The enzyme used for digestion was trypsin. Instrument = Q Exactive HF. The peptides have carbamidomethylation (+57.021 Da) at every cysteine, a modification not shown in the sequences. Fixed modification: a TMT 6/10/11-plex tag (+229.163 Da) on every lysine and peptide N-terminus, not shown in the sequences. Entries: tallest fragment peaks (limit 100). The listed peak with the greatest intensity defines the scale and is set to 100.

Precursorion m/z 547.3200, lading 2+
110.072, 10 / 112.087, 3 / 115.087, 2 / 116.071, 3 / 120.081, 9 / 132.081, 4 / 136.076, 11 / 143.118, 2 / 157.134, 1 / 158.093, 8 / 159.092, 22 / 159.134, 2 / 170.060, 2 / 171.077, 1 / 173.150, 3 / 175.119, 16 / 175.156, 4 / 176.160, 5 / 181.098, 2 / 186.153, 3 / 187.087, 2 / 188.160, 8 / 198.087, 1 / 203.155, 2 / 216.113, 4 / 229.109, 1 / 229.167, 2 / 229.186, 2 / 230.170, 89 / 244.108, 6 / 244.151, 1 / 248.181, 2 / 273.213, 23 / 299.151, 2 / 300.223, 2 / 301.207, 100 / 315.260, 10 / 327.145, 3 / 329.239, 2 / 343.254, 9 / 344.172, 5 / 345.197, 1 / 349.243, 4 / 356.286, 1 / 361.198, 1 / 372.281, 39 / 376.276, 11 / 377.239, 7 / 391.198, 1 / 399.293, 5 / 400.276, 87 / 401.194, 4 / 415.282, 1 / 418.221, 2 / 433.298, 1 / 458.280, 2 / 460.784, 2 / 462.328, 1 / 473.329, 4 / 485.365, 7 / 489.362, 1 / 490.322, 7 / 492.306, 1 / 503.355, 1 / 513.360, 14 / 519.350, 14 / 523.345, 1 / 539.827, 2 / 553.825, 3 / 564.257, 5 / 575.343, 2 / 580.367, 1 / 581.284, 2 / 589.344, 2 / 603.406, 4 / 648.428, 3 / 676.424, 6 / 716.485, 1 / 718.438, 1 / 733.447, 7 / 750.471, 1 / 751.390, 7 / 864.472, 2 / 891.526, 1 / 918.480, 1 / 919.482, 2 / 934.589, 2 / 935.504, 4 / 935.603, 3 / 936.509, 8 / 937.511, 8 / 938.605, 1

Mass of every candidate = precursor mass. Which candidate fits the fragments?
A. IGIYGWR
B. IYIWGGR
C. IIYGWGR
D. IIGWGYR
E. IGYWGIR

IGIYGWR, listed as A. b and y ions matched to peaks: 10 for A, 3 for B, 5 for C, 5 for D and 4 for E.

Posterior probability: 90%
Assignments: imm. R-NH3 (112.09) | imm. Y (136.08) | y1-NH3 (158.09) | imm. W (159.09) | y1 (175.12) | cleaved tag (230.17) | a1 (315.26) | b1 (343.25) | y2-NH3 (344.17) | y2 (361.20) | a2 (372.28) | GIYG internal (391.20) | b2 (400.28) | y3-NH3 (401.19) | y3 (418.22) | a3 (485.37) | b3 (513.36) | y4-NH3 (564.26) | y4 (581.28) | a4 (648.43) | b4 (676.42) | b5 (733.45) | y6 (751.39)